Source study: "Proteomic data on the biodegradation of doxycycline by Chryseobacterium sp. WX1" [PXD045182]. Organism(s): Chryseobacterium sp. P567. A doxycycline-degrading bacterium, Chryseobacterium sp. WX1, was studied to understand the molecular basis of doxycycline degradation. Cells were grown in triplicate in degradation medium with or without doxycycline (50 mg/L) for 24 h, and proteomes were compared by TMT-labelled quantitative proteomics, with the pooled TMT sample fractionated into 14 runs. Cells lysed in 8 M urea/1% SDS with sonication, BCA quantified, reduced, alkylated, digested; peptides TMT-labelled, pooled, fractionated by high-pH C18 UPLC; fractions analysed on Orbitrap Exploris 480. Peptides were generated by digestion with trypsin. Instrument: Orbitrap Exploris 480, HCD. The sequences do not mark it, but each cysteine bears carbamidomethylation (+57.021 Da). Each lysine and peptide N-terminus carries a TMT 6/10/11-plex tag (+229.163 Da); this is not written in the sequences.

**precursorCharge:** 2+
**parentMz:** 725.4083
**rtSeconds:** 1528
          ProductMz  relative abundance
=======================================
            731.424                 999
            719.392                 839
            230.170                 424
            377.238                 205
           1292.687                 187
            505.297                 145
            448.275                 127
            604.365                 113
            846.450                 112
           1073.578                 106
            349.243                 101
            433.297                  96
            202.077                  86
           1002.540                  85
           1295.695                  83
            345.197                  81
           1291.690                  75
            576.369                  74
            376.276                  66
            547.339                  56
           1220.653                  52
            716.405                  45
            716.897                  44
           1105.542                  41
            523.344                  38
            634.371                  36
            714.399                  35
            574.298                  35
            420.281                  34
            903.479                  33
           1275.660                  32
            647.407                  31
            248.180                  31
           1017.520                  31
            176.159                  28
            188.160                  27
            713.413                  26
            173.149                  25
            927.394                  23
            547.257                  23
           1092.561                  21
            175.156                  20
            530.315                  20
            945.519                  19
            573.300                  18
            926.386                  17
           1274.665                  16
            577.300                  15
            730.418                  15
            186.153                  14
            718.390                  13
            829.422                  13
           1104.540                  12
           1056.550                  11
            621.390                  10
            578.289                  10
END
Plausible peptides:
#1 FAGVDPSNGK | firm, 99%
Modified residues: only the fixed ones | Calculated monoisotopic mass: 1448.8029 Da | Mass error: -0.6 ppm | Bond coverage: 9 of 9 | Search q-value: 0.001 | Protein match: SusC/RagA family TonB-linked outer membrane protein (EU348_04210, A0A411DJ50) | Position in protein: 725-734 | Order not shown by the fragments: none
What each peak is: {"cleaved tag": 230.170, "a(1)": 349.243, "y(1)": 376.276, "b(1)": 377.238, "a(2)": 420.281, "y(2)": 433.297, "b(2)": 448.275, "b(3)": 505.297, "y(3)-NH3": 530.315, "y(3)": 547.339, "a(4)": 576.369, "b(4)": 604.365, "y(4)": 634.371, "y(5)-H2O": 713.413, "y(5)-NH3": 714.399, "parent-H2O++": 716.405, "parent-NH3++": 716.897, "b(5)": 719.392, "y(5)": 731.424, "y(6)-NH3": 829.422, "y(6)": 846.450, "b(7)": 903.479, "y(7)": 945.519, "y(8)": 1002.540, "b(8)": 1017.520, "y(9)": 1073.578}